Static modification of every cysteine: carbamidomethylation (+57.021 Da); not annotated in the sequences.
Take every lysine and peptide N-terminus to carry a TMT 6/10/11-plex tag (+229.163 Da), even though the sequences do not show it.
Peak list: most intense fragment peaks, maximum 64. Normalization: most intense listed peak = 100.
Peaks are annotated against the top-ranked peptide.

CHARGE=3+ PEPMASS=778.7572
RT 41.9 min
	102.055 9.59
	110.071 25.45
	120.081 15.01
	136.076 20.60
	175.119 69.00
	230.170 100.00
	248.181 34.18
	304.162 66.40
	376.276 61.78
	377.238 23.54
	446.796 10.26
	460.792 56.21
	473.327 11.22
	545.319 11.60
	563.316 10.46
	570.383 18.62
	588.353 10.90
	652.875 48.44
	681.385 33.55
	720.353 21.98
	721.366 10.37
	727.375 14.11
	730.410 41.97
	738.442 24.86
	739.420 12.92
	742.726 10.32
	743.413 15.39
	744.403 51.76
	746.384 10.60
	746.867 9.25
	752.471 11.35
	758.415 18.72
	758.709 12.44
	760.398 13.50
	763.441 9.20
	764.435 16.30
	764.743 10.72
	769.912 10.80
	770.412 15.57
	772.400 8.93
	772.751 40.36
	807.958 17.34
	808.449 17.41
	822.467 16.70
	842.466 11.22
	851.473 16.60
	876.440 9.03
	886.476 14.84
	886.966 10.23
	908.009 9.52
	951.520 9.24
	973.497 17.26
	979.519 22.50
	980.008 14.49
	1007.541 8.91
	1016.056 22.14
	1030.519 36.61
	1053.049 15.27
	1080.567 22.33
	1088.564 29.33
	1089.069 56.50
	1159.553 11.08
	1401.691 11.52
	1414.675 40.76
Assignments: imm(E) (102.055), imm(F) (120.081), y1 (175.119), cleaved tag (230.170), y2 (304.162), b1 (377.238), b3^2 (460.792), b2 (563.316), b6^2 (588.353), b7^2 (652.875), b8^2 (681.385), y6 (720.353), b10^2 (758.415), parent-H2O^3 (772.751), b11^2 (807.958), b12-H2O^2 (842.466), b12^2 (851.473), y8 (876.440), y15^2 (886.476), b13^2 (908.009), b14^2 (951.520), y9 (973.497), y16^2 (979.519), b15-NH3^2 (1007.541), b15^2 (1016.056), y10 (1030.519), b16^2 (1080.567), y11 (1159.553), y14 (1414.675)
Sequences that fit:
1. FWKPGTEGPGVSISEER (near certain, 99%)
Modified residues: only the fixed ones | Elemental formula: C100[13C]8H166N24[15N]2O31 | Theoretical neutral mass: 2333.2421 Da | Error: +3.3 ppm | Share of listed intensity explained: 54% | Backbone bonds with an ion: 14 of 16 | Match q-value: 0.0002 | Source protein: Probable ATP-dependent RNA helicase DHX35 (Dhx35, A0A0G2JTM6) | Position in protein: 10-26 | Organism: Rattus norvegicus | Order taken from the database: P4-T6

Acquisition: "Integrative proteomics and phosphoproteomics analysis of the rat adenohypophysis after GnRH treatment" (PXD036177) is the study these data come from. Sample from Rattus norvegicus. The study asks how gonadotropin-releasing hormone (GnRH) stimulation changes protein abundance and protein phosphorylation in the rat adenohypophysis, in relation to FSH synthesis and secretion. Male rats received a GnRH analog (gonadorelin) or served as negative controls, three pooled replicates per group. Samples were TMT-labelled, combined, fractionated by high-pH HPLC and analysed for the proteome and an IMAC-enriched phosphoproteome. Sample conditions: material: adenohypophysis; multiplexed conditions: negative control and GnRH (gonadorelin) treated. Enzyme: trypsin. MS instrument: Q Exactive HF | fragmentation: HCD.